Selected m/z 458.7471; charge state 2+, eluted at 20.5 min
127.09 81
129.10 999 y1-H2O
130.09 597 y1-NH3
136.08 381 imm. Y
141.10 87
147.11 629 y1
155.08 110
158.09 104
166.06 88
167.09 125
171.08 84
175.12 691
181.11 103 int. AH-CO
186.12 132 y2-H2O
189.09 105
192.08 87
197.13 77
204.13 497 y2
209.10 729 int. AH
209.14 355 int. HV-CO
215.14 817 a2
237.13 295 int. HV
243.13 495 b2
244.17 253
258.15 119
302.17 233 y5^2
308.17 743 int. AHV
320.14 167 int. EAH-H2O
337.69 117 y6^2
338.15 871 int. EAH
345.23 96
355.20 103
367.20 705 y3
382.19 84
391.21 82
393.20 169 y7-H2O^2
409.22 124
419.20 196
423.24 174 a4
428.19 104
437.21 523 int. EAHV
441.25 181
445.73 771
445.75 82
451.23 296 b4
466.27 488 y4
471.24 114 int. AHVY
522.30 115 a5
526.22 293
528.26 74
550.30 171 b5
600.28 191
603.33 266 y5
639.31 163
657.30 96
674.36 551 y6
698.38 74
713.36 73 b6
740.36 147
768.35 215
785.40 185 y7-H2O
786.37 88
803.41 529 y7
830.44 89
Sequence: IEAHVYGK (near certain)
Mass error: -1.9 ppm; Share of listed intensity explained: 70%; From protein: Titin (TTN, Q8WZ42); Residues: 19845-19852; Taxon: Homo sapiens; Observed mass: 915.480 Da

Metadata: Sample from Homo sapiens. Sample details: clinical group: histologically normal; time: adult; material: esophagus; extract: basic reversed-phase peptide fractionation; method: basic reversed-phase fractionation, LTQ Orbitrap Elite; fraction: 18. Proteins were cut into peptides with trypsin. Peptides were fragmented with HCD.